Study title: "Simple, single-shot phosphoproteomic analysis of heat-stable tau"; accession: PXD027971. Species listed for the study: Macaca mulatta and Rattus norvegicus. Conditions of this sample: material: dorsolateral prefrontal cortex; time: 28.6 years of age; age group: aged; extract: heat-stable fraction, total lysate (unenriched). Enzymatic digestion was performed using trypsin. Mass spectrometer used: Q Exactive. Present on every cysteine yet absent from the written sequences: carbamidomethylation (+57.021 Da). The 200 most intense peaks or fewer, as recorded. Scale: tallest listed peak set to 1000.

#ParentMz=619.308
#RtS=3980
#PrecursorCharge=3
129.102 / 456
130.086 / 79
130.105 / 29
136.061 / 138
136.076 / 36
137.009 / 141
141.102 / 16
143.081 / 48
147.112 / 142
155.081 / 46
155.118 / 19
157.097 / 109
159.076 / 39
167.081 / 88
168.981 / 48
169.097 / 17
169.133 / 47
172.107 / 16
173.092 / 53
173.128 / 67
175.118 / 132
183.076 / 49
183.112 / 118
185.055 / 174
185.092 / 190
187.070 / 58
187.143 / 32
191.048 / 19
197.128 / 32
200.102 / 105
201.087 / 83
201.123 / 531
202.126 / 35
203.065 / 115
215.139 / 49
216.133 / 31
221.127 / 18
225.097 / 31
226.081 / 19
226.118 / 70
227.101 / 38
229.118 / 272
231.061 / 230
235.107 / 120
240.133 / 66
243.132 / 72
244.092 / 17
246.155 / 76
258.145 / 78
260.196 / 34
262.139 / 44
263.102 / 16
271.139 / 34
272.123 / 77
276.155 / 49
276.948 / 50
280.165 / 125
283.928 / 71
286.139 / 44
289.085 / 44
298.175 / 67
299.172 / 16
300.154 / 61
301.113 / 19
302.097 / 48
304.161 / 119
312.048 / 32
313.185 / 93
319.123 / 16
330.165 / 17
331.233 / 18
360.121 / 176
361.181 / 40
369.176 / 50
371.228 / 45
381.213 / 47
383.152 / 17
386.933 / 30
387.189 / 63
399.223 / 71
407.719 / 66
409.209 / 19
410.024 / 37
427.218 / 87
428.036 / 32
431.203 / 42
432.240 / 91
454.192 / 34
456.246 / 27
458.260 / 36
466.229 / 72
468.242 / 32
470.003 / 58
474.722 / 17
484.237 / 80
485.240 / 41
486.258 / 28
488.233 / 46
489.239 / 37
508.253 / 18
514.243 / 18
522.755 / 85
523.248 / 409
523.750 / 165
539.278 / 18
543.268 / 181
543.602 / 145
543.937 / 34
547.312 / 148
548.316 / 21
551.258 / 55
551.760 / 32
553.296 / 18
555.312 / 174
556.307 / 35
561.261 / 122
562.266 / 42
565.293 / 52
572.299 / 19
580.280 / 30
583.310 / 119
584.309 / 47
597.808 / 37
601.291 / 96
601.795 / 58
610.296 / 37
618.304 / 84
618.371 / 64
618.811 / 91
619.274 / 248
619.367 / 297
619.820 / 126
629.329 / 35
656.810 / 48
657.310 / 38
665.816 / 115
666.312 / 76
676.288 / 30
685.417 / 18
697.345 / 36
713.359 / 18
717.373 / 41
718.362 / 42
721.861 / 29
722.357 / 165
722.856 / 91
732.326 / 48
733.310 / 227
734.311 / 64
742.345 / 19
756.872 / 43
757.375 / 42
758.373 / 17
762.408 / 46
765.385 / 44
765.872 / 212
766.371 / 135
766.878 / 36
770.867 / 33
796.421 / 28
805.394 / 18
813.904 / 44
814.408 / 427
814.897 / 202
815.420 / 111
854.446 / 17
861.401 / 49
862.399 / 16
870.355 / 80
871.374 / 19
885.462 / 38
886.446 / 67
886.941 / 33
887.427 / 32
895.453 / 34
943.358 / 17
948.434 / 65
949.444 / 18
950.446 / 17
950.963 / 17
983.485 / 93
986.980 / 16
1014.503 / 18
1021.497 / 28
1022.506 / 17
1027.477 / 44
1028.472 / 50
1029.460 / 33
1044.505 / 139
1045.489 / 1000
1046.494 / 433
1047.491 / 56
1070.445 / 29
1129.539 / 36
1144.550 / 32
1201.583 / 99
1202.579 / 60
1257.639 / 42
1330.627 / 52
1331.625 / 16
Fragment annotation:
175.118  y1
304.161  y2
561.261  y4
676.288  y5
733.310  y6
861.401  y7
431.203  y7++
948.434  y8
474.722  y8++
1045.489  y9
523.248  y9++
1144.550  y10
1201.583  y11
601.291  y11++
1330.627  y12
665.816  y12++
722.357  y13++
765.872  y14++
543.268  y15+++
229.118  b2
1027.477  y9-H2O
1028.472  y9-NH3
514.243  y9-H2O++
656.810  y12-H2O++
756.872  y14-H2O++
805.394  y15-H2O++
553.296  b11-H2O++
201.123  a2
298.175  a3
286.139  int EGV
300.154  int LEG
301.113  int GN(deam)Q
313.185  int PSK
330.165  int SLE
387.189  int SLEG
399.223  int LEGV
427.218  int EPSL
484.237  int PSLEG
583.310  int PSLEGV
202.126  a2 isotope
485.240  int PSLEG isotope
523.750  y9++ isotope
543.602  y15+++ isotope
543.937  y15+++ 2nd isotope
562.266  y4 isotope
584.309  int PSLEGV isotope
601.795  y11++ isotope
657.310  y12-H2O++ isotope
666.312  y12++ isotope
722.856  y13++ isotope
734.311  y6 isotope
757.375  y14-H2O++ isotope
766.371  y14++ isotope
766.878  y14++ 2nd isotope
862.399  y7 isotope
949.444  y8 isotope
950.446  y8 2nd isotope
1046.494  y9 isotope
1047.491  y9 2nd isotope
1202.579  y11 isotope
1331.625  y12 isotope
Putative peptide: VEPSLEGVPSKGN(deam)QEER (prob. 98%)
Modifications: deamidation on N13
Calculated monoisotopic mass: 1854.8959 Da
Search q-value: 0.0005
Order not fixed by the main ion series: V1-E2, Q14-E15